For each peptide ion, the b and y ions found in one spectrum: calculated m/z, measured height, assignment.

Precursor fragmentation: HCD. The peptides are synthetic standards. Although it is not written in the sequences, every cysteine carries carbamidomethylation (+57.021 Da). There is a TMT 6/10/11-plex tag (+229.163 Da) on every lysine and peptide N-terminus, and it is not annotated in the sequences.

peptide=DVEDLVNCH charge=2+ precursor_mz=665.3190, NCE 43
156.077	54	y1
316.107	10	y2
345.197	22	b1
430.150	4	y3
444.266	11	b2
573.308	12	b3
688.335	100	b4
801.419	29	b5
900.488	7	b6
1014.531	3	b7

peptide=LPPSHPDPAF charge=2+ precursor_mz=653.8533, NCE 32
166.086	2	y1
237.123	4	y2
334.176	48	y3
343.254	35	b1
381.229	17	b5++
429.755	2	b6++
440.307	5	b2
449.203	6	y4
487.269	100	b7++
535.795	10	b8++
546.256	22	y5
571.314	20	b9++
624.392	32	b4
683.315	1	y6
761.451	58	b5
867.400	2	y8
964.452	23	y9
973.530	22	b7

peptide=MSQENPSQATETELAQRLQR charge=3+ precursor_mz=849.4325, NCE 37
175.119	50	y1
303.178	6	y2
361.211	27	b1
416.262	13	y3
442.775	21	y7++
448.243	15	b2
507.296	4	y8++
557.820	20	y9++
576.301	23	b3
672.865	3	y11++
705.344	42	b4
708.384	6	y12++
771.458	5	y6
819.387	100	b5
864.455	23	y15++
921.477	12	y16++
985.998	6	y17++
1003.472	12	b7
1050.027	4	y18++
1093.543	16	y19++
1114.633	4	y9
1131.530	7	b8
1186.589	16	b19++
1202.567	5	b9

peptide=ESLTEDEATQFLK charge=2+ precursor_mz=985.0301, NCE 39
359.213	57	b1
376.276	100	y1
446.245	55	b2
489.360	44	y2
559.329	36	b3
636.428	39	y3
660.377	27	b4
762.411	1	y11++
764.487	16	y4
789.419	21	b5
865.534	19	y5
904.446	64	b6
936.572	15	y6
1033.489	32	b7
1065.614	16	y7
1104.526	20	b8
1180.641	9	y8
1205.573	12	b9
1309.684	5	y9
1333.632	13	b10
1410.731	8	y10
1480.700	6	b11
1523.815	3	y11
1593.785	4	b12
1610.848	3	y12

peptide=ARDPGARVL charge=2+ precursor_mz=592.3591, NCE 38
231.170	1	y2
301.207	2	b1
457.308	5	b2
458.309	1	y4
477.278	13	b7++
526.812	3	b8++
572.335	72	b3
612.383	100	y6
727.410	1	y7

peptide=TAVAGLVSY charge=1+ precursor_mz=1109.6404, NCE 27
331.218	5	b1
402.255	14	b2
501.323	38	b3
572.361	35	b4
629.382	29	b5
742.466	81	b6
841.534	100	b7
928.567	35	b8

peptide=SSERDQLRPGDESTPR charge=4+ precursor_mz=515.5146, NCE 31
175.119	11	y1
272.172	12	y2
317.202	1	b1
345.193	7	b4++
373.219	7	y3
401.221	16	b8+++
402.706	26	b5++
404.234	10	b2
429.701	12	y8++
460.251	26	y4
466.735	15	b6++
490.921	100	b11+++
507.752	15	y9++
509.594	23	y13+++
523.277	14	b7++
533.277	19	b3
533.936	19	b12+++
562.946	4	b13+++
564.294	14	y10++
581.619	7	y15+++
589.294	37	y5
596.629	32	b14+++
601.328	4	b8++
628.323	27	y11++
628.980	11	b15+++
685.837	18	y12++
761.342	4	y7
858.395	8	y8

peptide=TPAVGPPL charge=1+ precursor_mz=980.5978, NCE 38
229.155	45	y2
326.207	71	y3
331.218	100	b1
383.229	11	y4
428.271	4	b2
482.297	2	y5
499.308	100	b3
598.376	50	b4
650.387	10	y7
655.398	39	b5
752.450	2	b6

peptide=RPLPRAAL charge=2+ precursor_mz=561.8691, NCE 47
132.102	26	y1
203.139	16	y2
347.234	5	b4++
369.237	57	y7++
386.271	42	b1
425.285	30	b5++
430.277	8	y4
460.803	6	b6++
483.324	8	b2
496.322	9	b7++
527.330	33	y5
596.408	9	b3
640.414	4	y6
693.461	9	b4
737.467	100	y7

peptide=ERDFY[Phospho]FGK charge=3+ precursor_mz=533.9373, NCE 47
258.161	26	b2++
315.674	90	b3++
359.213	24	b1
389.208	20	b4++
433.297	100	y2
510.723	12	b5++
515.314	7	b2
580.366	51	y3
612.768	2	b7++
621.299	3	y7++
630.341	9	b3
777.409	4	b4
823.395	7	y4
970.464	4	y5

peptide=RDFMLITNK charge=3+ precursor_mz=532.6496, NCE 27
251.153	38	b2++
296.187	12	y3++
376.276	25	y1
390.207	12	b4++
446.749	50	b5++
490.319	50	y2
503.291	100	b6++
553.815	38	b7++
591.366	100	y3
704.450	25	y4
892.491	12	b5

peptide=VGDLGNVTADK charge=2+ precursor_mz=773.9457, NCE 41
329.239	17	b1
376.276	62	y1
386.260	11	b2
491.303	16	y2
501.287	100	b3
562.340	15	y3
614.371	13	b4
663.387	22	y4
671.393	15	b5
762.456	9	y5
785.435	40	b6
876.499	4	y6
884.504	18	b7
933.520	16	y7
985.552	9	b8
1046.604	17	y8
1056.589	7	b9
1161.631	5	y9
1171.616	15	b10
1218.653	11	y10

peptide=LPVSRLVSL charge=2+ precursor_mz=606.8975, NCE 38
132.102	4	y1
219.134	18	y2
318.202	1	y3
343.254	100	b1
391.758	25	b5++
435.774	2	y8++
448.300	7	b6++
497.834	10	b7++
539.375	13	b3
541.350	9	b8++
587.388	1	y5
626.407	3	b4
674.420	3	y6
773.488	2	y7
870.541	64	y8

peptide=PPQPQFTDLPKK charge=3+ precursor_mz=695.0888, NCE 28
415.797	14	y3++
472.339	100	y4++
552.334	14	b3
1140.589	14	b8